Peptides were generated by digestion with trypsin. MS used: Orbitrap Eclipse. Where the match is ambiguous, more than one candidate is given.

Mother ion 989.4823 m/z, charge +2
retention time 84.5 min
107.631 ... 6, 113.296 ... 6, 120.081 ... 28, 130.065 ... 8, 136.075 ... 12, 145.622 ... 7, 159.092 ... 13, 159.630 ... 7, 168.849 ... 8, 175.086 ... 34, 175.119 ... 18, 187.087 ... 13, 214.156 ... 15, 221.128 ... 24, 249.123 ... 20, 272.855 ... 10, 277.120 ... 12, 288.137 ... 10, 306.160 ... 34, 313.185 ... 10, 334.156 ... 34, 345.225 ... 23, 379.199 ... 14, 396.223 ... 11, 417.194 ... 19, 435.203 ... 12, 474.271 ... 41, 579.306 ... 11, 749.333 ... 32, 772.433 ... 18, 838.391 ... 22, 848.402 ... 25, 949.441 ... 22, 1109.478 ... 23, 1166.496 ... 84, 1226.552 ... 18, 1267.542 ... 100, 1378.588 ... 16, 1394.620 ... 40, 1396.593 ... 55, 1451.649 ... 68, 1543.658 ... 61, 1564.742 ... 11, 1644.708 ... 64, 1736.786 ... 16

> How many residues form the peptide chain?
The peptide has 17 residues.

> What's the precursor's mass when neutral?
Neutral mass: 1976.950 Da; formula: (m/z − 1.00728) × 2.

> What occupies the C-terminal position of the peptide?
R = arginine.

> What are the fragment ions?
175.119: y1
838.391: y6
1226.552: y9
1394.620: y11
1451.649: y12
1564.742: y13
1736.786: y15
313.185: b3
396.223: b4-H2O
214.156: a2
136.075: imm. Y
159.092: imm. W

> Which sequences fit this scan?
#1 QIATIGPASWDYEEIER (confidence 99%)